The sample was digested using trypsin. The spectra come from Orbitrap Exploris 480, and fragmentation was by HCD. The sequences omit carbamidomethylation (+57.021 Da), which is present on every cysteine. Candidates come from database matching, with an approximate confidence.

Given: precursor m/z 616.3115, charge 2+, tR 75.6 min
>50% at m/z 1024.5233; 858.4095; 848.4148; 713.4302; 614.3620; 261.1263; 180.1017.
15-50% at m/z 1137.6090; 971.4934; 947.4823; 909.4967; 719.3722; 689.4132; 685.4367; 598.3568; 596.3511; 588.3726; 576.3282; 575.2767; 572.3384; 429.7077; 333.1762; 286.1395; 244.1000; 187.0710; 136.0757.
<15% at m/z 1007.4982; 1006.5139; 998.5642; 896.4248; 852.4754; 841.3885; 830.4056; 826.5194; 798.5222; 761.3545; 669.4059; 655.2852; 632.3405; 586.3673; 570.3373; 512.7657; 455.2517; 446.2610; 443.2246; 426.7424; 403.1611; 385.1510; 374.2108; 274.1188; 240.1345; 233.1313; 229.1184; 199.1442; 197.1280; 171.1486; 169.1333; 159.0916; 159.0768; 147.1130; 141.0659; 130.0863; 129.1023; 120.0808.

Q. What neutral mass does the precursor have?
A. Taking the proton mass 1.00728 off the m/z and then multiplying by 2 gives 1230.608 Da.

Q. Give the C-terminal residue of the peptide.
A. Lysine (K).

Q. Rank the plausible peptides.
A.
1. IM(ox)LPWDQQGK 99%

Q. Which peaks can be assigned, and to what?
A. 129.1023 is y1-H2O, 130.0863 is y1-NH3, 147.1130 is y1, 159.0916 is imm(W), 197.1280 is b2-CH4SO, 233.1313 is a2, 261.1263 is b2, 374.2108 is b3, 429.7077 is y7(2+), 443.2246 is y4-NH3, 575.2767 is y5, 655.2852 is int(PWDQQ), 761.3545 is y6, 841.3885 is y7-NH3, 858.4095 is y7, 971.4934 is y8

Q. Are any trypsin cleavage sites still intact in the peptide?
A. No missed sites.

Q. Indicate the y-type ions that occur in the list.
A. y1, y5, y6, y7 and y8.

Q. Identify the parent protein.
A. 40S ribosomal protein S3 (LOC113502978, A0A7E5WJR6), residues 189 to 198.